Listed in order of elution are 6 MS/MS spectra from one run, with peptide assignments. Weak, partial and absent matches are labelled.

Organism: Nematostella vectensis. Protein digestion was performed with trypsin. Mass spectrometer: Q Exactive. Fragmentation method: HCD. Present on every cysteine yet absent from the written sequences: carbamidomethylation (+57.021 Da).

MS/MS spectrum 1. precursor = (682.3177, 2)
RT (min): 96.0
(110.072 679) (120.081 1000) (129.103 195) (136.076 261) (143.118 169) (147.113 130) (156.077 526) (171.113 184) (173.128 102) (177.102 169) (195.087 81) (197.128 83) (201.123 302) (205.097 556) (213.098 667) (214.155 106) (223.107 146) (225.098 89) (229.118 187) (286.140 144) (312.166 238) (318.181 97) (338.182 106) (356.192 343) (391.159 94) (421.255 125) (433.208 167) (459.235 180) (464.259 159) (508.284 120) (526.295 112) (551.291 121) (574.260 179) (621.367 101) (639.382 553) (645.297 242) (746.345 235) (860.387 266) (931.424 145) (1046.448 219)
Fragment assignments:
156.077,y1
213.098,y2
312.166,y3
459.235,y4
574.260,y5
645.297,y6
746.345,y7
860.387,y8
931.424,y9
1046.448,y10
205.097,b2
318.181,b3
433.208,b4
195.087,y2-18
177.102,a2
143.118,int GL-28
171.113,int GL
201.123,int LD-28
229.118,int LD
286.140,int GLD
110.072,immonium H
120.081,immonium F
ID: FGLDANTADFVGH (0.99)
Calculated mass: 1362.6204 Da
Mass error: +0.3 ppm
Protein match: Rab GDP dissociation inhibitor (NEMVEDRAFT_v1g163393, A7RW44)
Precursor neutral mass: 1362.621 Da

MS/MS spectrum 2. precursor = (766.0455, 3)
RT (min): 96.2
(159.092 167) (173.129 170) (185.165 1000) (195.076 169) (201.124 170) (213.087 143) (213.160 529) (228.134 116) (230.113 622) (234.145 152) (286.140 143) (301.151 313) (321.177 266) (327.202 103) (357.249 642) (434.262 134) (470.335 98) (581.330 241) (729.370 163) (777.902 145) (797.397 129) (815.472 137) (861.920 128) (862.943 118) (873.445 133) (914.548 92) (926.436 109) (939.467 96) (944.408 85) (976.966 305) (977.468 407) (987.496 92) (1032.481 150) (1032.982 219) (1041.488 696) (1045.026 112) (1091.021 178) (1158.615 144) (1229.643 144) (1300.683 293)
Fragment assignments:
873.445,y16(2+)
987.496,y18(2+)
ID: FSSPMSADVGLDETDDRILVK selected as M+1 (0.60); else none of these (0.40)
Precursor neutral mass: 2295.115 Da (M+1 peak)

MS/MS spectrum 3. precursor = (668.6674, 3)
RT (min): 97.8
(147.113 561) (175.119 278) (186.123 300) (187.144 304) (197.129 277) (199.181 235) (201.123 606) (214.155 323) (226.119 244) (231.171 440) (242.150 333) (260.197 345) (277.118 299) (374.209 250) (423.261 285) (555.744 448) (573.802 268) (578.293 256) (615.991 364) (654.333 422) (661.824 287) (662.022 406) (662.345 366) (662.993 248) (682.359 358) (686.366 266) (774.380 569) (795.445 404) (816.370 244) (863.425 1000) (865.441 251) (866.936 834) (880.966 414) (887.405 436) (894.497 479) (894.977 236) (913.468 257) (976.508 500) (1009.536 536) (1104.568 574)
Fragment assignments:
147.113,y1
260.197,y2
423.261,y3
682.359,y5
795.445,y6
1009.536,y8
573.802,y9(2+)
774.380,y13(2+)
866.936,y15(2+)
578.293,y15(3+)
615.991,y16(3+)
555.744,b10(2+)
661.824,b12(2+)
662.993,precursor-17(3+)
ID: [+43.0058]-DIGKDSQAHDVLMQYLK (0.80); else none of these (0.20)
Precursor neutral mass: 2002.980 Da

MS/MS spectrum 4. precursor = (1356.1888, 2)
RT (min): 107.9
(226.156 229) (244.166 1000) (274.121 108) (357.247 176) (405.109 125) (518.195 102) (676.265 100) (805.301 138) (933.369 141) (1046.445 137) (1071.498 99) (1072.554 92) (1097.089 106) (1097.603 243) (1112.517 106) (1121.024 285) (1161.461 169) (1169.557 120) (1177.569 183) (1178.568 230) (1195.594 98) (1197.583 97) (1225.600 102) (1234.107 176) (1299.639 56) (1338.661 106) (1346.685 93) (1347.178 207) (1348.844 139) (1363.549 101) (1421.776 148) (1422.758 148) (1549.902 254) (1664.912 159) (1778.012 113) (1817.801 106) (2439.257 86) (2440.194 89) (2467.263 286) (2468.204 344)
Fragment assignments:
244.166,y2
357.247,y3
1549.902,y14
1664.912,y15
1778.012,y16
1097.089,y20(2+)
274.121,b2
518.195,b4
676.265,b6
805.301,b7
933.369,b8
1046.445,b9
1161.461,b10
1363.549,b12
1817.801,b16
1071.498,b19(2+)
1121.024,b20(2+)
1177.569,b21(2+)
1234.107,b22(2+)
226.156,y2-18
1112.517,b20-17(2+)
1225.600,b22-17(2+)
1346.685,precursor-18(2+)
1347.178,precursor-17(2+)
405.109,int CED
ID: ICEDSAEQLDSDALNRPLNVLIPK selected as M+1 (0.99)
Calculated mass: 2709.3643 Da
Protein match: Importin N-terminal domain-containing protein (NEMVEDRAFT_v1g243273, A7S6U9)
Precursor neutral mass: 2710.363 Da (M+1 peak)

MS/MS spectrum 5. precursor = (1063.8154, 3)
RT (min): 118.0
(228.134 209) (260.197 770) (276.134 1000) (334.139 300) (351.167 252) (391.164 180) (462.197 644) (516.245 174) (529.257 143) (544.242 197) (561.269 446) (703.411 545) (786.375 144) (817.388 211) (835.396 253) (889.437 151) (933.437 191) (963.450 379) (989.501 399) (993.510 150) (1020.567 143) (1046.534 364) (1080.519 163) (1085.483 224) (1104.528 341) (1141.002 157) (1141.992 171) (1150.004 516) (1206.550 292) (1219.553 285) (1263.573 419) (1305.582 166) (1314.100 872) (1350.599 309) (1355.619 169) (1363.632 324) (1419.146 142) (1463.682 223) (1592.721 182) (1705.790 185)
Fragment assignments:
260.197,y2
703.411,y6
989.501,y9
1104.528,y10
1219.553,y11
1350.599,y12
1463.682,y13
1592.721,y14
1705.790,y15
963.450,y17(2+)
1085.483,y19(2+)
1150.004,y20(2+)
1206.550,y21(2+)
1263.573,y22(2+)
1314.100,y23(2+)
1363.632,y24(2+)
334.139,b3
462.197,b4
561.269,b5
889.437,b8
1141.002,y20-18(2+)
1305.582,y23-17(2+)
1419.146,y25-17(2+)
544.242,b5-17
228.134,int QV
276.134,int FQ
391.164,int DFQ
ID: ADFQVTNIEEDGYLELMDDNGDTRADIK selected as M+2 (0.99)
Calculated mass: 3186.4299 Da
Protein match: Eukaryotic translation initiation factor 5A (NEMVEDRAFT_v1g176002, A7T0N1)
Precursor neutral mass: 3188.424 Da (M+2 peak)

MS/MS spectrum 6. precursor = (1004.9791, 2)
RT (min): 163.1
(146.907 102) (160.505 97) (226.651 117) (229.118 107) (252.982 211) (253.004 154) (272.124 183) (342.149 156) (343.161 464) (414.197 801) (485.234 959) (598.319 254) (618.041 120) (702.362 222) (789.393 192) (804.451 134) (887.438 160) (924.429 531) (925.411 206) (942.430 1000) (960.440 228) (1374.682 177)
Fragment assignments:
702.362,y6
789.393,y7
272.124,b2
343.161,b3
414.197,b4
485.234,b5
598.319,b6
229.118,int LD
ID: [+43.0058]-DLAAAILDCFSSPSEEIK (0.40); else none of these (0.60)
Precursor neutral mass: 2007.944 Da